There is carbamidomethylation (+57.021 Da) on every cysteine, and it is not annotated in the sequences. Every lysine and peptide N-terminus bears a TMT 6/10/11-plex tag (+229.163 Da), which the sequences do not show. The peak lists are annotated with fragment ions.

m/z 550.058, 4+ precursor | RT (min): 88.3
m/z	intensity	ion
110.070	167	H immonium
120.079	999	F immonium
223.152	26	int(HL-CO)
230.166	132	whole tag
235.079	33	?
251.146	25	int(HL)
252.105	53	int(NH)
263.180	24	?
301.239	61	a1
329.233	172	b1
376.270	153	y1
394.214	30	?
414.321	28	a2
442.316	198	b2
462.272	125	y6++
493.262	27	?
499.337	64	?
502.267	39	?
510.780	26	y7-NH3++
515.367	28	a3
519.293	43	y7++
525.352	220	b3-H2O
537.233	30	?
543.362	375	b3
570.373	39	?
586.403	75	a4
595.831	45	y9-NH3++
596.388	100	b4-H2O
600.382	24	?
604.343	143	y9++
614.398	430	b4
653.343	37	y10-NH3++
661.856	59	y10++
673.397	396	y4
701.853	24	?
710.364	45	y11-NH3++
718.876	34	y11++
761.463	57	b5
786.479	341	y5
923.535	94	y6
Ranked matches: {"VITAFNDGLNHLDS[-18.0106]LK": "toss-up, 55%", "VITAFNDGLNHLD[-18.0106]SLK": "long shot, 30%"}
Localization is not certain.
Neutral mass: 2196.203 Da

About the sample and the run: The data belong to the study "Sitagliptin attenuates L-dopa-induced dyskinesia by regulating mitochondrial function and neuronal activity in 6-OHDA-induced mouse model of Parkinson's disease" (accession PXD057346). Material from Mus musculus was analysed. Experimental condition: run type: fraction series; material: striatum; mixed conditions: vehicle + L-dopa and sitagliptin + L-dopa; fraction: fraction 01. Enzyme used for proteolysis: trypsin. Precursors were fragmented using HCD; instrument: Orbitrap Exploris 240.